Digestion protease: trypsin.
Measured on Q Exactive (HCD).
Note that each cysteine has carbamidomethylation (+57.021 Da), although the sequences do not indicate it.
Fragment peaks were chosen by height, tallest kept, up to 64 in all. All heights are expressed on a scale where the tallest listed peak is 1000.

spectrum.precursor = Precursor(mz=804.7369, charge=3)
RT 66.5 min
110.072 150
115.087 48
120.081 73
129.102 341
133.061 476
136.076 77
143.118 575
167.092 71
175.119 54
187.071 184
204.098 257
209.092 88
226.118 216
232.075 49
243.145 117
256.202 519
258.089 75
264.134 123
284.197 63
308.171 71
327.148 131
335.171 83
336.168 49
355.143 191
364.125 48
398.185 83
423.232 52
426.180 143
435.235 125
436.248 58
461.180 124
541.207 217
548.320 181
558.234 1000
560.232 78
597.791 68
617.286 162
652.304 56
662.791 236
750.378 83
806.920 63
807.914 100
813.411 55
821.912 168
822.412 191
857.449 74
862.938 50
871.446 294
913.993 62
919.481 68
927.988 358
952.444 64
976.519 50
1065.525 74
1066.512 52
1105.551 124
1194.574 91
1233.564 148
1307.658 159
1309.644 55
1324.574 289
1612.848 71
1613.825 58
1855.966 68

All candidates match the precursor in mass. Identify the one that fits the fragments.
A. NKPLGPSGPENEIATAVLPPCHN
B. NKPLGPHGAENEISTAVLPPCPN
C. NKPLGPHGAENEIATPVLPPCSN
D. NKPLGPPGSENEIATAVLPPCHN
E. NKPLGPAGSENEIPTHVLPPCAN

The answer is E.

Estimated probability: 98%
Labelled peaks: {"imm(H)": 110.072, "y1": 133.061, "y2-NH3": 187.071, "y2": 204.098, "b2-NH3": 226.118, "internal CA": 232.075, "b2": 243.145, "internal PC": 258.089, "internal PTH": 336.168, "internal PPC": 355.143, "y3": 364.125, "internal PPCA": 426.180, "internal PTHV": 435.235, "y4": 461.180, "y5-NH3": 541.207, "internal PTHVL": 548.320, "y5": 558.234, "b12 2+": 597.791, "b16 2+": 821.912, "b16 2+ isotope": 822.412, "b17-NH3 2+": 862.938, "b17 2+": 871.446, "b18-NH3 2+": 919.481, "b18 2+": 927.988, "b19 2+": 976.519, "b11": 1065.525, "y10": 1105.551, "b12": 1194.574, "b13": 1307.658}